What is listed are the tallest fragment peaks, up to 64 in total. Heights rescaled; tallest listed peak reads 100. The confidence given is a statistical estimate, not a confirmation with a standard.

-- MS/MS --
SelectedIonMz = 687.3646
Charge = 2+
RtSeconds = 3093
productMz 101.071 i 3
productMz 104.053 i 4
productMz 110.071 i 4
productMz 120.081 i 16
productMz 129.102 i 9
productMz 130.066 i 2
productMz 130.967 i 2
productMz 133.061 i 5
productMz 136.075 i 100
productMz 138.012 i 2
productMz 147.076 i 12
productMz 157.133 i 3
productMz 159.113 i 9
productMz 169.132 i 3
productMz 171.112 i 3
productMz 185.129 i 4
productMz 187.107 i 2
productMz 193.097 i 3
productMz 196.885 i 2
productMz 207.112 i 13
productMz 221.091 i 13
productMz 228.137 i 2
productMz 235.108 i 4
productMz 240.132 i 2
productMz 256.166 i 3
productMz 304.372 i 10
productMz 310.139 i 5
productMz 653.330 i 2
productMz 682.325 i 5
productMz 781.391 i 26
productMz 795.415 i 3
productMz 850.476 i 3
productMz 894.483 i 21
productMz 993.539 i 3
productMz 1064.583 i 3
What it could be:
1. VPAAGWAQIVAYGA (confidence 85%)
Mods: none; Molecular formula: C65H96N16O17; Monoisotopic mass: 1372.7139 Da; Share of listed intensity explained: 71%; Bonds covered: 6 of 13; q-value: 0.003
Explained peaks: 147.076 is y2, 310.139 is y3, 653.330 is b7, 781.391 is b8, 894.483 is b9, 993.539 is b10, 1064.583 is b11, 169.132 is a2, 171.112 is VA internal, 193.097 is YG-CO internal, 207.112 is AY-CO internal, 221.091 is YG internal, 235.108 is AY internal, 240.132 is PAA internal, 101.071 is imm Q, 136.075 is imm Y

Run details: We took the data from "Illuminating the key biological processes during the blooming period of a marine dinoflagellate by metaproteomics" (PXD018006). The biological source of the sample is Prorocentrum donghaiense. Sample details: material: cells (field phytoplankton); setting: coastal sea, dinoflagellate bloom area; extract: tryptic peptides, high-pH reversed-phase fraction. Digestion protease: trypsin. Mass spectrometer: Q Exactive HF. Fragmentation method: HCD.